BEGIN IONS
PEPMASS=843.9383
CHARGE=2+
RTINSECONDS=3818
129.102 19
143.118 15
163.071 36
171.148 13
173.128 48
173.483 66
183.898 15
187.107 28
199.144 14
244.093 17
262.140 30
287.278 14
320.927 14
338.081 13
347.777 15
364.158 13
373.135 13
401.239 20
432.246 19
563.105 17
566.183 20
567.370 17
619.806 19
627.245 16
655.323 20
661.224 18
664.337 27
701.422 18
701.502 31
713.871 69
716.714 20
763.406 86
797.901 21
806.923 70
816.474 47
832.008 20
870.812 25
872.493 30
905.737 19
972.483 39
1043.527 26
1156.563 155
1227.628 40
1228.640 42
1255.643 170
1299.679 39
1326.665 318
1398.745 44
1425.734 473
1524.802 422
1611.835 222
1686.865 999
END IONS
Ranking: {"SLNEEEIRANVAVVSG": "very likely, 90%"}
Modifications: none; Formula: C70H119N21O27; Calculated mass: 1685.8584 Da; Error: +2.1 ppm; Explained intensity: 72%; From protein: Syntenin-1 (SDCBP, O00560); Residues: 60-75; Species: Homo sapiens; Residues the ladder does not order: S1-I7, R8-N10
Peak annotations: 163.071 y2+, 171.148 internal VV-CO, 173.128 a2+, 187.107 internal VS, 199.144 internal VV, 244.093 internal NE, 262.140 y3+, 373.135 internal NEE, 432.246 y5+, 619.806 b11-NH3++, 655.323 b12-NH3++, 797.901 b15-NH3++, 872.493 y9+, 1156.563 b10+, 1326.665 b12+, 1425.734 b13+, 1524.802 b14+, 1611.835 b15+, 1686.865 precursor+

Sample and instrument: This one is from Homo sapiens. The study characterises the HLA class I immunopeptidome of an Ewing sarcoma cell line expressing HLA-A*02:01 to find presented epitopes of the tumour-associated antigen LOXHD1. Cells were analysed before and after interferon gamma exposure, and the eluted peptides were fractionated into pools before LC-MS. Sample conditions: run type: fraction series; strain: SK-N-MC expressing HLA-A*02:01; material: cells; health: Ewing sarcoma; treatment: untreated; extract: HLA class I peptides (bb7.2 immunoprecipitation); fraction: 10. The peptides under study were measured in the absence of a protease digestion step. Instrument = Orbitrap Fusion.